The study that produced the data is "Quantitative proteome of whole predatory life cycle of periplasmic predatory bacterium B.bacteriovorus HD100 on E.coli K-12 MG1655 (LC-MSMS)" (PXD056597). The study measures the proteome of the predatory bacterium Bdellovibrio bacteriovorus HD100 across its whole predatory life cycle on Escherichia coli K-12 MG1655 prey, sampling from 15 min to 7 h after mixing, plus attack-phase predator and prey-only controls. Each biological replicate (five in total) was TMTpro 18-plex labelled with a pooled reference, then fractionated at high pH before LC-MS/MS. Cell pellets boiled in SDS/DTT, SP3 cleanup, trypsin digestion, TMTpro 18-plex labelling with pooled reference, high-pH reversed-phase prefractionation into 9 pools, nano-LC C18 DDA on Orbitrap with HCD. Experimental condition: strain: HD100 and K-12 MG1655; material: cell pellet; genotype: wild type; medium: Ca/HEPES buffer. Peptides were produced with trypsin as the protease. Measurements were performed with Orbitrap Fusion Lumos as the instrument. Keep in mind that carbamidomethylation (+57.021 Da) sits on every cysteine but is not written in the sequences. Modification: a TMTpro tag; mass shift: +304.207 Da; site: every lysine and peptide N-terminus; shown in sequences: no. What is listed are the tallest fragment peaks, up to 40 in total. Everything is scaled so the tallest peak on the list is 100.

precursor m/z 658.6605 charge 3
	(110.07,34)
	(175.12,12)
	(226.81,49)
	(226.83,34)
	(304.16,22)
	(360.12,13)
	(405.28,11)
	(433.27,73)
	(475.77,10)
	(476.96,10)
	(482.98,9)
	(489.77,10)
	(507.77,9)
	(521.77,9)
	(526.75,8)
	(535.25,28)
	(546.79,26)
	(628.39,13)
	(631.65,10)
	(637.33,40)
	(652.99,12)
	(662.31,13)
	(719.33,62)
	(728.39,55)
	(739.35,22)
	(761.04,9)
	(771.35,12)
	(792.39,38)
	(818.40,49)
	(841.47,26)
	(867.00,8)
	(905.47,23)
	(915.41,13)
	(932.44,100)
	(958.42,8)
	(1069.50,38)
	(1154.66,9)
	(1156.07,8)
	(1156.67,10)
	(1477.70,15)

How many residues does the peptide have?
Length: 14 residues.

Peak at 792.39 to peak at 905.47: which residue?
It works out to 113.08, which fits leucine or isoleucine (L/I) (residue mass 113.08).

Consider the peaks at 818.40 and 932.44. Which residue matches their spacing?
The step is 114.04; asparagine (N) has residue mass 114.04 and matches it.

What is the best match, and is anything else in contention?
QPM[Oxidation]DIHNVGTQEER [0.99]

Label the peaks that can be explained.
932.44 is y8, 433.27 is b1, 719.33 is y6, 728.39 is b4-CH4SO, 818.40 is y7, 637.33 is parent-CH4SO+++, 1069.50 is y9, 792.39 is b4, 110.07 is imm. H, 535.25 is y9++, 841.47 is b5-CH4SO, 905.47 is b5, 304.16 is y2, 739.35 is y13-CH4SO++, 1477.70 is y13-CH4SO, 662.31 is y5, 915.41 is y8-NH3, 360.12 is internal PM[Oxidation]D, 175.12 is y1, 652.99 is parent-NH3+++, 771.35 is y13++, 405.28 is a1, 521.77 is b6++, 526.75 is y9-NH3++

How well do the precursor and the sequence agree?
Computed m/z 658.6605, giving 0.0 ppm error.